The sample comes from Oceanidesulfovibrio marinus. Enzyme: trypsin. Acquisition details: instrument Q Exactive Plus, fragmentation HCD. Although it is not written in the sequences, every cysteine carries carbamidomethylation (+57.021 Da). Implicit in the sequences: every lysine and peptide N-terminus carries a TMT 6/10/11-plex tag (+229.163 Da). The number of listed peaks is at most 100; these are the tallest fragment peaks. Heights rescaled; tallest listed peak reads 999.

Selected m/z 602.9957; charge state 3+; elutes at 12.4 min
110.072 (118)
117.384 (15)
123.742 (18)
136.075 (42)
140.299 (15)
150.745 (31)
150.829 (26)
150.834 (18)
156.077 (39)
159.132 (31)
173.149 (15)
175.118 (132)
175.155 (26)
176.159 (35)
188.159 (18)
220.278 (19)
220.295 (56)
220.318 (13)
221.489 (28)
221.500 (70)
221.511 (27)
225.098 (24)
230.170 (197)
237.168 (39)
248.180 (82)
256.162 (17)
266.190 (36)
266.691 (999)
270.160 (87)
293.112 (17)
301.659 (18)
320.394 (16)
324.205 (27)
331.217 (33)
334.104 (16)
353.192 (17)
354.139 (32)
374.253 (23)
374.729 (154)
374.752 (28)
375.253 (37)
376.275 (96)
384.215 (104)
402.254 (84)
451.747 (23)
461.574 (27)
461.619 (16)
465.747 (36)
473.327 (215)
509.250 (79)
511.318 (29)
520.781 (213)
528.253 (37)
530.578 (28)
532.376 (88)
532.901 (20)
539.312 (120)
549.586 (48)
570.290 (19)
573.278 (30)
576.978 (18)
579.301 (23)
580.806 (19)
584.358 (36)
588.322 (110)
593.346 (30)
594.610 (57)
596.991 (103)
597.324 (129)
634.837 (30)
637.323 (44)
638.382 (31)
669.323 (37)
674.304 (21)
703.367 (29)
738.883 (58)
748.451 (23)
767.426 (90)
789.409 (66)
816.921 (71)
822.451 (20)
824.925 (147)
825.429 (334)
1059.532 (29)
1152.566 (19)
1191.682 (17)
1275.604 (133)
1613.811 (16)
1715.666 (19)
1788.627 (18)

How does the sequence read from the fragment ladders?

The uncharged mass of the precursor at m/z 602.9957 (3+) is 1805.965 Da.

y ladder, starting at 19.018 for water plus a proton, read from the C-terminus:
y1 175.118: +156.100 = R
y2 532.376: +357.258 = K(+229.16)
y4 748.451: +216.075 = maybe D + T, or E + S; order not shown
MH+ exceeds the last y ion by 1058.52, corresponding to residues not identified by this step

b series, read from the N-terminus, starting from a proton (1.007):
b1 331.217: +330.210 = T with the terminal +229.16
b2 402.254: +71.037 = A
b3 539.312: +137.058 = H
b4 638.382: +99.070 = V
b5 767.426: +129.044 = E
b7 1059.532: +292.106 = maybe E + Y; order not shown
b9 1275.604: +216.072 = maybe D + T, or E + S; order not shown
Gap from the last b ion to MH+ - H2O: 513.36 = maybe K(+229.16) + R; order not shown

That gives TAHVE(292.106 Da)(216.072 Da)KR; these steps do not settle the rest.

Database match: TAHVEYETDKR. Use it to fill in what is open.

YE accounts for the 292.106 gap (calc. 292.106).
TD accounts for the 216.072 gap (calc. 216.075).
Calculated mass 1805.968 Da; observed 1805.965 Da.

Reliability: near certain
Assignments: 175.12 [y1]; 532.38 [y2]; 266.69 [y2^2+]; 324.21 [y3^2+]; 748.45 [y4]; 374.73 [y4^2+]; 520.78 [y6^2+]; 634.84 [y8^2+]; 703.37 [y9^2+]; 738.88 [y10^2+]; 331.22 [b1]; 402.25 [b2]; 539.31 [b3]; 270.16 [b3^2+]; 638.38 [b4]; 767.43 [b5]; 384.22 [b5^2+]; 465.75 [b6^2+]; 1059.53 [b7]; 1275.60 [b9]; 1152.57 [y7-NH3]; 511.32 [a3]; 596.99 [precursor-H2O^3+]; 597.32 [precursor-NH3^3+]; 293.11 [EY internal]; 110.07 [imm H]; 136.08 [imm Y]; 230.17 [whole tag]